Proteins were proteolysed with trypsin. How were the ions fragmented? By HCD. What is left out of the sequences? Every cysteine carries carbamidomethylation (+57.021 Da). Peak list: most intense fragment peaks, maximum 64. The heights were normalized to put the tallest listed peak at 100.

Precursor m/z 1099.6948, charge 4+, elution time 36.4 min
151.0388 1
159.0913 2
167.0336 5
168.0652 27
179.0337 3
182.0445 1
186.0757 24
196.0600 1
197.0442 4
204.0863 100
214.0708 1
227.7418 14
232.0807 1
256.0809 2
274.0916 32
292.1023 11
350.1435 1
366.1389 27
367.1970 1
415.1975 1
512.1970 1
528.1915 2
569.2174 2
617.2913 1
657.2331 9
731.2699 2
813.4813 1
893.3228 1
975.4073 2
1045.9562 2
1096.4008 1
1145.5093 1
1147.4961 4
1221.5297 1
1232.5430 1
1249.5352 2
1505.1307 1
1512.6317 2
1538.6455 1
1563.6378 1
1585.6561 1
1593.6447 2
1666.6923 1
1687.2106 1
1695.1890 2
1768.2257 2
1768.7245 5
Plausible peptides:
1. LDWLGN[Glycan:HexNAc6Hex4Fuc1NeuAc1]CSGLNDESYGYK picked at isotope +1	0.90
Modifications: an N-glycan of composition HexNAc6Hex4Fuc1NeuAc1 on N6; Formula: C180H276N30O94S; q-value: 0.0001
Peak identities:
159.0913 imm W
168.0652 oxonium HexNAc-2H2O
186.0757 oxonium HexNAc-H2O
204.0863 oxonium HexNAc
274.0916 oxonium NeuAc-H2O
292.1023 oxonium NeuAc
366.1389 oxonium HexHexNAc
367.1970 y_3
415.1975 b_3
512.1970 oxonium HexHexNAcFuc
528.1915 oxonium Hex2HexNAc
617.2913 y_5
657.2331 oxonium HexHexNAcNeuAc
975.4073 y_8
1045.9562 Y0^2
1145.5093 y_10
1147.4961 Y1^2
1232.5430 y_11
1563.6378 y_14